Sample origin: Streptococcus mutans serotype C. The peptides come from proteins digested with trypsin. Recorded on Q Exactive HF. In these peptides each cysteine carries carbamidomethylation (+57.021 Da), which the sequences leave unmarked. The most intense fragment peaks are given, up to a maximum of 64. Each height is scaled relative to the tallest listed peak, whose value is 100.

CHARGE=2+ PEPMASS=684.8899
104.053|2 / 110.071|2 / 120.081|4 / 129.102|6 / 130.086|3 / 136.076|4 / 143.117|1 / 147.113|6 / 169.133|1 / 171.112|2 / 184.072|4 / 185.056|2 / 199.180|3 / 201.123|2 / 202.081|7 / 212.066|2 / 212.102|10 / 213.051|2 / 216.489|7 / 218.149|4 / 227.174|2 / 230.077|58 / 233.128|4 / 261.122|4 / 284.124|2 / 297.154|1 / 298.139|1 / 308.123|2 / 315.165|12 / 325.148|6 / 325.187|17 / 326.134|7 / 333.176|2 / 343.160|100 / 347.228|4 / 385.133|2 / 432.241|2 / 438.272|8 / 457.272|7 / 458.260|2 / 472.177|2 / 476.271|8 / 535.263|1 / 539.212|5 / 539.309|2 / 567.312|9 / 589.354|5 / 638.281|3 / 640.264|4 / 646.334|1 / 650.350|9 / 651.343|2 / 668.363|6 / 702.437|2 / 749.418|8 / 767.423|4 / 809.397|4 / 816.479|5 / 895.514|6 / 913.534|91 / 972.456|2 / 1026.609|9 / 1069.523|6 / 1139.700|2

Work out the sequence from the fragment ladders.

The precursor appears at m/z 684.8899 with charge 2+; its neutral mass is 1367.765 Da.

Starting from water plus a proton (19.018), the y series reads from the C-terminus:
y1 147.113: +128.095 = K
y3 347.228: +200.115 = possibly L/I + S, or T + V (order not shown)
y4 476.271: +129.043 = E
y5 589.354: +113.083 = L/I
y6 702.437: +113.083 = L/I
y7 816.479: +114.042 = N
y8 913.534: +97.055 = P
y9 1026.609: +113.075 = L/I
y10 1139.700: +113.091 = L/I
What remains between the final y ion and the whole peptide (MH+)? 229.07 = possibly D + N (order not shown)

b series, reading in from the N-terminus, initial value a proton (1.007):
b2 230.077: +229.070 = possibly D + N (order not shown)
b3 343.160: +113.083 = L/I

The steps fix [229.070 Da]LLPNLLE[200.115 Da]K, where a mass stands for residues that they leave open. L = Leu or Ile.

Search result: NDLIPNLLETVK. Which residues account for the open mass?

ND accounts for the 229.070 gap (calc. 229.070).
TV accounts for the 200.115 gap (calc. 200.116).
Calculated mass 1367.766 Da; observed 1367.765 Da.

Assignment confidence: confident, 99%
Fragment matches: 343.160 [b3], 913.534 [y8], 230.077 [b2], 325.187 [int IPN], 315.165 [a3], 212.102 [int PN], 567.312 [int PNLLE], 1026.609 [y9], 476.271 [y4], 438.272 [int LIPN], 202.081 [a2], 326.134 [b3-NH3], 457.272 [y8^2], 129.102 [y1-H2O], 147.113 [y1], 668.363 [int PNLLET], 325.148 [b3-H2O], 895.514 [y8-H2O], 589.354 [y5], 816.479 [y7], 347.228 [y3], 130.086 [y1-NH3], 199.180 [int LI-CO], 702.437 [y6], 212.066 [b2-H2O], 227.174 [int LI], 201.123 [int TV], 1139.700 [y10], 213.051 [b2-NH3], 458.260 [y4-H2O]
Looks chimeric with: NNNEVSVILPYYDVVDAK, 3+, precursor 684.68. Ions: 218.149 [y2], 333.176 [y3], 432.241 [y4], 472.177 [b4], 646.334 [y6], 809.397 [y7], 1069.523 [y9]